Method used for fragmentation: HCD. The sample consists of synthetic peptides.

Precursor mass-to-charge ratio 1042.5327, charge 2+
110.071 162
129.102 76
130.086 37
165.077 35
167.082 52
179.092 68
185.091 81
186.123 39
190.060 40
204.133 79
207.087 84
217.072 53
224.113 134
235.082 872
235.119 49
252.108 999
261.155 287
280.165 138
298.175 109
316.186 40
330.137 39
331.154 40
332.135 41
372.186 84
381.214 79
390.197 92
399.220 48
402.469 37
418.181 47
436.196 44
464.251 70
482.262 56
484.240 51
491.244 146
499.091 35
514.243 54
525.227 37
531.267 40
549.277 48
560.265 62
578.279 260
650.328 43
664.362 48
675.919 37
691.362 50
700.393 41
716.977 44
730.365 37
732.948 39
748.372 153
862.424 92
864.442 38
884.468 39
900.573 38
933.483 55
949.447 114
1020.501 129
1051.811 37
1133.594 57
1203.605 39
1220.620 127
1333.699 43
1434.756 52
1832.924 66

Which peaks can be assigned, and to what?
204.133 [y2 +GK], 261.155 [y3 +G], 390.197 [y4 +E], 491.244 [y5 +T], 578.279 [y6 +S], 691.362 [y7 +I], 748.372 [y8 +G], 862.424 [y9 +N], 949.447 [y10 +S], 1020.501 [y11 +A], 1133.594 [y12 +L], 1220.620 [y13 +S], 1333.699 [y14 +L], 1434.756 [y15 +T], 1832.924 [y19], 252.108 [b2 +NH], 436.196 [b4 +PS], 549.277 [b5 +L], 650.328 [b6 +T], 864.442 [b8 +TL], 129.102 [y1-H2O], 130.086 [y1-NH3], 186.123 [y2-H2O], 372.186 [y4-H2O], 560.265 [y6-H2O], 730.365 [y8-H2O], 1203.605 [y13-NH3], 235.082 [b2-NH3], 331.154 [b3-H2O], 332.135 [b3-NH3], 418.181 [b4-H2O], 531.267 [b5-H2O], 933.483 [b9-H2O], 224.113 [a2], 167.082 [internal PS-H2O], 185.091 [internal PS], 235.119 [internal HP], 280.165 [internal PSL-H2O], 298.175 [internal PSL], 316.186 [internal LTT], 330.137 [internal ASNG], 399.220 [internal PSLT], 110.071 [Imm-H]

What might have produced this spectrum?
NHPSLTTLSLASNGISTEGGK, 0.99

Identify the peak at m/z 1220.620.
That's y13 at m/z 1220.620, in other words the last 13 residues (SLASNGISTEGGK), charge 1+.